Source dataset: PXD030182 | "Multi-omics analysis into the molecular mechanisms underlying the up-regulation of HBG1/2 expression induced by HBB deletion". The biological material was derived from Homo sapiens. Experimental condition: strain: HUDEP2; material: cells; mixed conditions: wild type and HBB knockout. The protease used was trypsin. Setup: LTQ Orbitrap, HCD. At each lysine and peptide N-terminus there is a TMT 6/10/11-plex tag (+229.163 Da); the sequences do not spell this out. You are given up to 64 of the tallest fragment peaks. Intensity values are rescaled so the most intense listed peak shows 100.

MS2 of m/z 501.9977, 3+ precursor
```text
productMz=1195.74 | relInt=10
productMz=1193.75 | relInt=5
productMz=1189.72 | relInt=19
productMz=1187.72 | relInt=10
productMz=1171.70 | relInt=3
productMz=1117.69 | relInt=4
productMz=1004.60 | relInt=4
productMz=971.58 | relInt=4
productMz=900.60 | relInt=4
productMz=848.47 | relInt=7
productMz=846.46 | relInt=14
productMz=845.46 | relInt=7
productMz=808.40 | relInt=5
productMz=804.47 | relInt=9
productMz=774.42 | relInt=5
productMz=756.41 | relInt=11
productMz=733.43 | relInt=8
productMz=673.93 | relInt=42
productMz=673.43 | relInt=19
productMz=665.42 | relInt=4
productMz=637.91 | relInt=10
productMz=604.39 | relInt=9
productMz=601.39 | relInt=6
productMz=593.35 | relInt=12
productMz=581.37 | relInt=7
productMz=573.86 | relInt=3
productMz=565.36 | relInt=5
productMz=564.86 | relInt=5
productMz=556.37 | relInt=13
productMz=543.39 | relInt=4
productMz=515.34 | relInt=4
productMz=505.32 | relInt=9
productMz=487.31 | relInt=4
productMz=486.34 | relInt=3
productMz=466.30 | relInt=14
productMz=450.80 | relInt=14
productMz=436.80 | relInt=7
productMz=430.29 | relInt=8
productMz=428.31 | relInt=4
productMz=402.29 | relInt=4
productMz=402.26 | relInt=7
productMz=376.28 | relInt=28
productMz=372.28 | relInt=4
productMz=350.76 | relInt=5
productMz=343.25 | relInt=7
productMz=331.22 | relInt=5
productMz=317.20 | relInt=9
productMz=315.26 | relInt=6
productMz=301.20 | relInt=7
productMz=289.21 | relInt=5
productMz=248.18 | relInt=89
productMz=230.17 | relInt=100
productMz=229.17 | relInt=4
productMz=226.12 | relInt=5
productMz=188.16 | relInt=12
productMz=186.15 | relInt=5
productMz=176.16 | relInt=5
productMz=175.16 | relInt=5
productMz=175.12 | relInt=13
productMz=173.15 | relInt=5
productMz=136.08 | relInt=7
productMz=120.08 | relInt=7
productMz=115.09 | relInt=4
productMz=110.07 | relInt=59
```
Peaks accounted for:
230.17,cleaved tag
376.28,y1
450.80,b4^2
604.39,y3
804.47,y5
505.32,y2
733.43,y4
343.25,b1
581.37,y6^2
315.26,a1
565.36,b6^2+i
564.86,b6^2
350.76,b2^2
487.31,y2-18
900.60,b4
Sequence: LKAEVEK - confident, 99%
Precursor mass error: +4.8 ppm
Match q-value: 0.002
Measured neutral mass: 1502.971 Da
Order not fixed by the main ion series: none